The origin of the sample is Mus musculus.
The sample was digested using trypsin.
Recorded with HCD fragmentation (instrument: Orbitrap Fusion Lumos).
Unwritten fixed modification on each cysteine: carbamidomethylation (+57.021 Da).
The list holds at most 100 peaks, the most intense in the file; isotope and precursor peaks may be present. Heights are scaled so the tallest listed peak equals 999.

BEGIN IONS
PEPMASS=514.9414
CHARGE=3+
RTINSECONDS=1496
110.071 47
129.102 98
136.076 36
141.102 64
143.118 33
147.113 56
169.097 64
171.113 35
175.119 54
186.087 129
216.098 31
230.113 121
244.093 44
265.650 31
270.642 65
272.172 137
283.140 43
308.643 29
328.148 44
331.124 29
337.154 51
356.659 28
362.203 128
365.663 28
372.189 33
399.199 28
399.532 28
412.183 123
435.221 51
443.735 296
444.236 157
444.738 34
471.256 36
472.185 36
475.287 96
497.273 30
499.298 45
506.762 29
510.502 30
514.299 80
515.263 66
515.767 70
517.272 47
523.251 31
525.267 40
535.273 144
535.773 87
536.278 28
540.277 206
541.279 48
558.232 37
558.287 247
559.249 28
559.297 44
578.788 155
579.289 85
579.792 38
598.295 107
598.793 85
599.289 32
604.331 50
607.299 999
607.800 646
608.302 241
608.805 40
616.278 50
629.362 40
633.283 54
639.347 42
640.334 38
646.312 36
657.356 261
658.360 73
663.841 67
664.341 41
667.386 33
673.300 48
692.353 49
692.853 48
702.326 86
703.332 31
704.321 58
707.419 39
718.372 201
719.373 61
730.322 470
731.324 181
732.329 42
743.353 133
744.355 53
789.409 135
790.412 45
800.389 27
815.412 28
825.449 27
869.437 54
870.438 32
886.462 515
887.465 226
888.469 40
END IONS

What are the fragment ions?
129.10: y1-H2O
147.11: y1
270.64: b5-H2O^2+
283.14: int PAN
331.12: int DQS
362.20: y3
412.18: int PANE
435.22: y8-NH3^2+
443.74: y8^2+
444.24: y8^2+ 13C
444.74: y8^2+ 13C2
471.26: b4
475.29: y4
525.27: int PANEI
540.28: b5-H2O
541.28: b5-H2O 13C
558.29: b5
604.33: y5
629.36: a6
639.35: b6-H2O
640.33: b6-NH3
657.36: b6
658.36: b6 13C
718.37: y6
719.37: y6 13C
789.41: y7
790.41: y7 13C
825.45: b8
869.44: y8-NH3
870.44: y8-NH3 13C
886.46: y8
887.47: y8 13C
888.47: y8 13C2

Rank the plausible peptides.
1. KVDQSVPANEISQK - near certain, 99%
Probable co-eluting peptide: HEYQANGPEDLNR (3+, m/z 514.90): y1 175.12, y4 517.27, b4 558.23, y5 646.31, y7 800.39